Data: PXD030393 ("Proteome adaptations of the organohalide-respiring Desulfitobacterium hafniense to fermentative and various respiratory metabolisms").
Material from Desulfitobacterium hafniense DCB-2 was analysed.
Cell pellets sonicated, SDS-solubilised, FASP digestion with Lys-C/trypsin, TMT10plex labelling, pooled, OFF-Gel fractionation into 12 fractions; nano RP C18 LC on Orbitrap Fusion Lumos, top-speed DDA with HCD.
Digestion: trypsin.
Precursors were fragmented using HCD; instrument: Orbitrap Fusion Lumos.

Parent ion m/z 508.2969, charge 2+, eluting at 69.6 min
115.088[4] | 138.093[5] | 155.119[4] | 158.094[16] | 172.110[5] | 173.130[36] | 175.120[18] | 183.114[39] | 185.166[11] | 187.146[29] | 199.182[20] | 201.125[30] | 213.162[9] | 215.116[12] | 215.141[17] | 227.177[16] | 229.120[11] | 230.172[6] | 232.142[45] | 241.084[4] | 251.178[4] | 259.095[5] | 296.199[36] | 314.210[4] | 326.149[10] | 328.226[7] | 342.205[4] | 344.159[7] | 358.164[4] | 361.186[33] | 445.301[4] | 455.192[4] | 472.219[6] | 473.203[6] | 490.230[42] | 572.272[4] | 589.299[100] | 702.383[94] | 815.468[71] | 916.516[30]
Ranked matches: {"VTLLVEEGR": 0.99}
PTMs: none
Elemental formula: C44H78N12O15
Monoisotopic mass: 1014.5710 Da
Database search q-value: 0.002
Source protein: Ribosome hibernation promoting factor (hpf, B8FYZ1)
Observed mass: 1014.579 Da
Order not fixed by the main ion series: none
Fragment annotation: 589.299: y5, 702.383: y6, 815.468: y7, 232.142: y2, 490.230: y4, 183.114: b2-H2O, 173.130: a2, 296.199: b3-H2O, 361.186: y3, 916.516: y8, 201.125: b2, 187.146: int. TL-CO, 199.182: int. LL-CO, 175.120: y1, 215.141: int. TL, 158.094: y1-NH3, 227.177: int. LL, 215.116: y2-NH3, 185.166: int. LV-CO, 229.120: int. VE, 213.162: int. LV, 328.226: int. TLL, 344.159: y3-NH3, 472.219: y4-H2O, 473.203: y4-NH3, 259.095: int. EE, 241.084: int. EE-H2O, 572.272: y5-NH3, 358.164: int. VEE, 314.210: b3, 342.205: int. LVE